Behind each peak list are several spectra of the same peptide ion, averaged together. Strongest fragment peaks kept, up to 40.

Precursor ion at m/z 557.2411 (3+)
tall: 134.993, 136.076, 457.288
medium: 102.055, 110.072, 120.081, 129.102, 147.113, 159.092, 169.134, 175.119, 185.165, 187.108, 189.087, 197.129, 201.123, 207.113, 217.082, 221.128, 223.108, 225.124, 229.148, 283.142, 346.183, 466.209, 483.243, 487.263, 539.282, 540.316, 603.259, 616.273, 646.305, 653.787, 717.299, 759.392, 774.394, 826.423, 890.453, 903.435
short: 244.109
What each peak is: 175.119 -> y1+, 346.183 -> y3+, 483.243 -> y4+, 646.305 -> y5+, 759.392 -> y6+, 603.259 -> y10++, 653.787 -> y11++, 217.082 -> b2+, 189.087 -> a2+, 102.055 -> imm. E, 110.072 -> imm. H, 120.081 -> imm. F, 136.076 -> imm. Y
Proposed peptide: SEFTN[Deamidated]DSELYHGNR
Reliability: almost certain, 99%
Modified residues: deamidation on N5; Calculated mass: 1668.7016 Da; Intensity explained: 38%; Order taken from the database: S1-E2, N5-E8, G12-N13

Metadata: The material is from Escherichia coli. Fragmentation | HCD.